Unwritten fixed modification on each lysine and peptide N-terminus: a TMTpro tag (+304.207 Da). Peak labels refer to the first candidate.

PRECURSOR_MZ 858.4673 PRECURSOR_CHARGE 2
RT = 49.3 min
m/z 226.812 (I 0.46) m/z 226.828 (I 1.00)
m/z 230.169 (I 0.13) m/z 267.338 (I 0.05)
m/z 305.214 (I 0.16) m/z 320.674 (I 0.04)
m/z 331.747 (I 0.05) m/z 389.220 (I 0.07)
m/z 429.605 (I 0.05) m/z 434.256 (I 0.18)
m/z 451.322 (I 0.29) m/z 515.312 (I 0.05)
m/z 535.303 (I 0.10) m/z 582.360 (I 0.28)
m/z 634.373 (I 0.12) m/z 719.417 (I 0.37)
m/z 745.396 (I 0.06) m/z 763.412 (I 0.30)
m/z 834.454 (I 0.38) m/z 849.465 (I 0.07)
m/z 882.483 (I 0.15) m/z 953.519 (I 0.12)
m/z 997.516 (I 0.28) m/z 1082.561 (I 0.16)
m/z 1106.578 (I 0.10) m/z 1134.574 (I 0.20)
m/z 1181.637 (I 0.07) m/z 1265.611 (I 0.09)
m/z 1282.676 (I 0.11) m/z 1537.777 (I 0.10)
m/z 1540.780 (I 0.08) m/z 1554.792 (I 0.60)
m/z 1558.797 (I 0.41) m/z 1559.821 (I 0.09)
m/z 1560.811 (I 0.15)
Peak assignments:
451.32 → y1
582.36 → y2
719.42 → y3
882.48 → y4
953.52 → y5
1082.56 → y6
1181.64 → y7
1282.68 → y8
434.26 → b1
535.30 → b2
634.37 → b3
763.41 → b4
834.45 → b5
997.52 → b6
1134.57 → b7
1265.61 → b8
1106.58 → a7
849.47 → precursor-H2O++
305.21 → intact tag
Possible peptides:
#1 ETVEAYHMK: 99%
Precursor error: -0.5 ppm | Backbone bonds with an ion: 8 of 8 | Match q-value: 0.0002 | Order not shown by the fragments: none

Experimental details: Proteolysis: trypsin. Data were collected on Orbitrap Fusion Lumos.